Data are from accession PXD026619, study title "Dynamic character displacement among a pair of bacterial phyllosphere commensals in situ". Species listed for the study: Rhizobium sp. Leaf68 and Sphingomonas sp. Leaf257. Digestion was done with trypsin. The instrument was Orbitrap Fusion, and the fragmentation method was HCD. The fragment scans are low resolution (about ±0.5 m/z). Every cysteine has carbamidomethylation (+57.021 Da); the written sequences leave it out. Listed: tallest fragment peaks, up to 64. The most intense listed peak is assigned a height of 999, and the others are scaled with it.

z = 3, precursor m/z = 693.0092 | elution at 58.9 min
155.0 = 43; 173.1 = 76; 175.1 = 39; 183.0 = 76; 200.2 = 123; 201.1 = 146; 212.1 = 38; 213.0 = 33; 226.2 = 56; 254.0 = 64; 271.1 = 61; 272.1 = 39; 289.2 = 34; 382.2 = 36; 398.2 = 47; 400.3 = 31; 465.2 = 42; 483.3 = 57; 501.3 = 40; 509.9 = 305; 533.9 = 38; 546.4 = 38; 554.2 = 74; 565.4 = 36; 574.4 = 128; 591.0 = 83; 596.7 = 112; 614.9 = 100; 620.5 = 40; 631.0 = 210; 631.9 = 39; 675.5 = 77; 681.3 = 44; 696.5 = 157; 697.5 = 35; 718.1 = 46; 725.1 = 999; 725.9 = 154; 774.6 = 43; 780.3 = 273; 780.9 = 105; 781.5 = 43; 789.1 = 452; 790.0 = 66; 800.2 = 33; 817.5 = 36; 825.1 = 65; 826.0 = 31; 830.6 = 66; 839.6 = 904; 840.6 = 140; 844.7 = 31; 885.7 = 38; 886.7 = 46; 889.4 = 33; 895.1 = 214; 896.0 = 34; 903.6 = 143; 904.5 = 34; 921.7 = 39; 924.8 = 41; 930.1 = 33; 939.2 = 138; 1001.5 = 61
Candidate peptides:
1) EAAQTQGMIEPFVESQRR, firm
PTMs: none
Chemical formula: C87H141N27O30S
Bonds covered: 11 of 17
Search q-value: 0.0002
Source protein: dCTP deaminase (dcd, A0ABU5LQ25)
Neutral mass: 2076.006 Da
Residues the ladder does not order: E1-A2, P11-E14, S15-R17
Identified fragments: 175.1 (y1), 546.4 (y4), 509.9 (y8^2), 574.4 (y9^2), 631.0 (y10^2), 696.5 (y11^2), 725.1 (y12^2), 789.1 (y13^2), 839.6 (y14^2), 903.6 (y15^2), 939.2 (y16^2), 201.1 (b2), 400.3 (b4), 501.3 (b5), 817.5 (b8), 1001.5 (y8-17), 596.7 (y15-18^3), 382.2 (b4-18), 483.3 (b5-18), 173.1 (a2), 780.3 (y13-18^2 or y13-17^2)